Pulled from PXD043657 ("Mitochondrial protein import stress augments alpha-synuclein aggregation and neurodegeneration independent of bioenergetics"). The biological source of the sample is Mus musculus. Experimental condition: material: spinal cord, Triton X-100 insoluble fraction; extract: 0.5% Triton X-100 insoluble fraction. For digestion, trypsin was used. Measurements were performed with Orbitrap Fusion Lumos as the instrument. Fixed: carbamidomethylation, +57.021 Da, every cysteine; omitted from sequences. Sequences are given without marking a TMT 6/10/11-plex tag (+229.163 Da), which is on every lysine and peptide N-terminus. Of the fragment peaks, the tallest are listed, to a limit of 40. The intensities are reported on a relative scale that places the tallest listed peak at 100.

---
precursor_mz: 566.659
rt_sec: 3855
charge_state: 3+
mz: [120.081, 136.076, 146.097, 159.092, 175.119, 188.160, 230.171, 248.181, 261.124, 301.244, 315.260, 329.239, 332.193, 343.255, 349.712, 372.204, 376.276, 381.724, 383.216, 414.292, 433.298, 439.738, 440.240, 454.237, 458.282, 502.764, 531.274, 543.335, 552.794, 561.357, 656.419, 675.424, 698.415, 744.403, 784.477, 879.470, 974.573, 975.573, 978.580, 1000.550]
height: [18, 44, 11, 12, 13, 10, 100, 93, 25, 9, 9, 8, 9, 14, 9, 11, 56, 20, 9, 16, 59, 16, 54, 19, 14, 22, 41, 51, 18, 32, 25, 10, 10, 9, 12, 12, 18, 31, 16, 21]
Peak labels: 230.171 = whole tag, 315.260 = a1, 343.255 = b1, 349.712 = y4++, 376.276 = y1, 414.292 = b2, 433.298 = y2, 543.335 = b3, 561.357 = y3, 656.419 = b4, 698.415 = y4, 784.477 = b5, 1000.550 = b7
ID: LAELQTDHQGK - 99%
Elemental formula: C68[13C]8H126N18[15N]2O23 | Theoretical neutral mass: 1696.9514 Da | Matched intensity: 42% | Bonds covered: 9 of 10 | Species: Mus musculus | Residues the ladder does not order: T6-D7